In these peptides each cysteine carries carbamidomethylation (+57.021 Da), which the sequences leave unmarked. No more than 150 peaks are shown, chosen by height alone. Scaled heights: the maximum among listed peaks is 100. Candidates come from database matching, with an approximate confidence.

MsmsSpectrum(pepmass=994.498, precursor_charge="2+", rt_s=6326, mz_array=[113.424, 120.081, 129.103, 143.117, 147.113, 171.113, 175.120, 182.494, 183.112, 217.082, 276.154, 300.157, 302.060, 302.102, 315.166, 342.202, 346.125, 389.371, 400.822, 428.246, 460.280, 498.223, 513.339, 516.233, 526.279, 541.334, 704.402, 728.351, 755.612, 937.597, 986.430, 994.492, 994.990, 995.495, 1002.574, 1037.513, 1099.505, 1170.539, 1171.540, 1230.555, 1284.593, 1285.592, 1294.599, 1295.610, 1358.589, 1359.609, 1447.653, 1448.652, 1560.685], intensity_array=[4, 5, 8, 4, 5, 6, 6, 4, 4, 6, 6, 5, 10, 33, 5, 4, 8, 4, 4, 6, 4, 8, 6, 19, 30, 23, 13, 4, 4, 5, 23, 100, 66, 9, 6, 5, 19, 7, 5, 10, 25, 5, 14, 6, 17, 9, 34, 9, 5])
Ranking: {"KADLLYNAIEESN[Deamidated]GFFR": "90%"}
PTMs: deamidation on N13 | Elemental formula: C90H134N22O29 | Theoretical neutral mass: 1986.9687 Da | Intensity explained: 69% | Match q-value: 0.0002 | Precursor neutral mass: 1986.981 Da
What each peak is: 994.492 precursor++, 994.990 precursor++ iso1, 1447.653 y12+, 526.279 y4+, 1284.593 y11+, 541.334 b5+, 986.430 y8+, 1099.505 y9+, 704.402 b6+, 1448.652 y12+ iso1, 995.495 precursor++ iso2, 346.125 internal EES, 1170.539 y10+, 217.082 internal ES, 1002.574 b9+, 428.246 b4+, 513.339 a5+, 175.120 y1+, 315.166 b3+, 1171.540 y10+ iso1, 300.157 internal ADL, 120.081 immonium F, 1285.592 y11+ iso1, 342.202 internal DLL, 183.112 b2-NH3+, 728.351 y6+

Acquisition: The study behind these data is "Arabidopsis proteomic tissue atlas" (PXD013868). Source species: Arabidopsis thaliana. Tissues homogenized, trypsin digested; full proteome fractionated by hydrophilic strong anion exchange (24 fractions), phosphopeptides IMAC-enriched and basic RP fractionated; native SEC (Superose 6, 80 fractions); DDA on Q Exactive HF. Protease for the digest: trypsin. Run on Q Exactive HF, fragmented with HCD.